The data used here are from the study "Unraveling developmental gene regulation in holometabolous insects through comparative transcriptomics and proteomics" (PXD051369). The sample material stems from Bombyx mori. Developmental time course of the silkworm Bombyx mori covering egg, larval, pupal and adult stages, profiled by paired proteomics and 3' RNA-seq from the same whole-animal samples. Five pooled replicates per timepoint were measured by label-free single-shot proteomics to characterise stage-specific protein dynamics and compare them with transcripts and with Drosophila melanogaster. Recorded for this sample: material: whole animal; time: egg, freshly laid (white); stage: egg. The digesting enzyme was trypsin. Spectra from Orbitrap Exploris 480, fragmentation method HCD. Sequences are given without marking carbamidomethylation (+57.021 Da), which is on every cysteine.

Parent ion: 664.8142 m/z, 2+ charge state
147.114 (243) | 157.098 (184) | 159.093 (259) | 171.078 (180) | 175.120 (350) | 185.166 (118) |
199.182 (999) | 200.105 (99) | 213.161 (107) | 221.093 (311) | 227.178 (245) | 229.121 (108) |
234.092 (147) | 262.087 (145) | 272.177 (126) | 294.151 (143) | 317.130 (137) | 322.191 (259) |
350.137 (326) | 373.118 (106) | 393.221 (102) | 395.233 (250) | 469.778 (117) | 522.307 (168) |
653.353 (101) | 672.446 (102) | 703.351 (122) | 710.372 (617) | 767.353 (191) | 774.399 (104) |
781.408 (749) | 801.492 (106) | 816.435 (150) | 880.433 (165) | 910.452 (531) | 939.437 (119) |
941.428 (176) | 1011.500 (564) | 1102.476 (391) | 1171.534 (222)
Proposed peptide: YGEVIDCVVM(ox)K
Conf.: 0.90
Close rivals: n/a
Calculated monoisotopic mass: 1327.6152 Da
Error: -1.0 ppm
Explained intensity: 18%
Bond coverage: 7 of 10
Measured neutral mass: 1327.614 Da
Fragment assignments: 147.11: y1, 294.15: y2, 393.22: y3, 767.35: y6, 880.43: y7, 221.09: b2, 350.14: b3, 703.35: y6-CH4SO, 816.44: y7-CH4SO